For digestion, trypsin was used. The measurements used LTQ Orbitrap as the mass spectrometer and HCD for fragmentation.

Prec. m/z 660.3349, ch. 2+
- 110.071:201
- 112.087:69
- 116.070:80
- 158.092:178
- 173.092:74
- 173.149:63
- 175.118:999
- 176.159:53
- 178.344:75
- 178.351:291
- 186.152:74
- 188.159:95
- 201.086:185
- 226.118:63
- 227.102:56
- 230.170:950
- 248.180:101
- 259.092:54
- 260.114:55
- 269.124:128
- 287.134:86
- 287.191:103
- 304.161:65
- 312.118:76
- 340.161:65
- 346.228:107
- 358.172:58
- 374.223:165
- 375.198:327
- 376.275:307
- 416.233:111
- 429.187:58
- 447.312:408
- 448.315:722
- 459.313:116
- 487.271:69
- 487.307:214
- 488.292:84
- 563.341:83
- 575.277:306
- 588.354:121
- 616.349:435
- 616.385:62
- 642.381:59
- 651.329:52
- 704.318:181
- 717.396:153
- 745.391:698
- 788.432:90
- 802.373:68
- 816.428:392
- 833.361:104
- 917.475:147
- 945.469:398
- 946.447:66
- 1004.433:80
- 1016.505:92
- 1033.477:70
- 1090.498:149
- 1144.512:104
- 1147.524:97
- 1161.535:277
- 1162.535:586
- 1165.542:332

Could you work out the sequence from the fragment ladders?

The uncharged mass of the precursor at m/z 660.3349 (2+) is 1318.655 Da.

Here is the y series, read from the C-terminus and starting from water plus a proton (19.018):
y1 175.118: +156.100 = R
y2 304.161: +129.043 = E
y3 375.198: +71.037 = A
y5 575.277: +200.079 = a gap, perhaps A + E
y6 704.318: +129.041 = E
y7 833.361: +129.043 = E
y8 946.447: +113.086 = L/I
y9 1033.477: +87.030 = S
Whole peptide (MH+) minus the last y ion: 286.19 = G with the terminal +229.16

b ions: N-terminus first, starting mass one proton (1.007):
b1 287.191: +286.184 = G with the terminal +229.16
b2 374.223: +87.032 = S
b3 487.307: +113.084 = L/I
b4 616.349: +129.042 = E
b5 745.391: +129.042 = E
b6 816.428: +71.037 = A
b7 945.469: +129.041 = E
b8 1016.505: +71.036 = A
Spacing between the final b ion and MH+ minus water: 285.15 = a gap, perhaps E + R, or V + W

Matched peptide: (tmt)-GSLEEAEAER. Calculated mass: 1318.657 Da. The mass differences alone cannot distinguish L from I.

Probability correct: 99%
Assignments: 175.118 (y1), 230.170 (intact tag), 745.391 (b5), 616.349 (b4), 945.469 (b7), 816.428 (b6), 375.198 (y3), 575.277 (y5), 487.307 (b3), 201.086 (int. EA), 704.318 (y6), 158.092 (y1-NH3), 374.223 (b2), 717.396 (a5), 917.475 (a7), 588.354 (a4), 459.313 (a3), 346.228 (a2), 833.361 (y7), 287.191 (b1), 1016.505 (b8), 788.432 (a6), 287.134 (y2-NH3), 173.092 (int. EA-CO), 1033.477 (y9), 112.087 (imm. R-NH3), 946.447 (y8), 304.161 (y2), 358.172 (y3-NH3), 259.092 (int. EE), 651.329 (precursor-H2O++)